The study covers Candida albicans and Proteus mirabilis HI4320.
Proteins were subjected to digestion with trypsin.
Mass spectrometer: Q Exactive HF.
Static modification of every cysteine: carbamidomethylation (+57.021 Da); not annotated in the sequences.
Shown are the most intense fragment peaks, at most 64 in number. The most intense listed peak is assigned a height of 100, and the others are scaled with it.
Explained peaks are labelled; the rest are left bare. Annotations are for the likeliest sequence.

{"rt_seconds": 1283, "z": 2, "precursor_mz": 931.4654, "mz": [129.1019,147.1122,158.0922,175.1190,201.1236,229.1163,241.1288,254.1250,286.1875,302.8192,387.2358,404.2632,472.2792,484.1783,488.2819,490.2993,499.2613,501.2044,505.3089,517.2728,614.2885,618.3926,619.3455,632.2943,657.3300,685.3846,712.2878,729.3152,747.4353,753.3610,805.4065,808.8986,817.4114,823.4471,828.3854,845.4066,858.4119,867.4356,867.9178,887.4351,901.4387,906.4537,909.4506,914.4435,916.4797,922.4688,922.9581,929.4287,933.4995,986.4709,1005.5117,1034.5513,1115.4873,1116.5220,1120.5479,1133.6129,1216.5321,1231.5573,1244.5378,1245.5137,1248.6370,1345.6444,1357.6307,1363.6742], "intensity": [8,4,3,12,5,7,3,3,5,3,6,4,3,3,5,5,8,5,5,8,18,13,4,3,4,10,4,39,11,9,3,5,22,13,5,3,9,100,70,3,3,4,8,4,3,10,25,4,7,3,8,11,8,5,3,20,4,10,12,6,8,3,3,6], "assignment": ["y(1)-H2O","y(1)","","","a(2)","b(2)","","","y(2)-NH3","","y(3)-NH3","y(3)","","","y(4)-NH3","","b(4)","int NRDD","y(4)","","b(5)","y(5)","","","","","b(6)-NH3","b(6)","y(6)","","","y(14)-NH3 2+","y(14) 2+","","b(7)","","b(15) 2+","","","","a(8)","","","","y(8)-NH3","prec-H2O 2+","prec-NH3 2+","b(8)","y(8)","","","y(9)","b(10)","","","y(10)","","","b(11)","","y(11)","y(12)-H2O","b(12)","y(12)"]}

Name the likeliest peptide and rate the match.
VENRDDVTGEELTTRK (0.99)

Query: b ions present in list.
b2, b4, b5, b6, b7, b8, b10, b11, b12 and b15.

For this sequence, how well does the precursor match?
Calculation gives m/z 931.4661, hence an error of -0.8 ppm.

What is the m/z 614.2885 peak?
Identity of m/z 614.2885: b(5) - the first 5 residues (VENRD), charge 1+.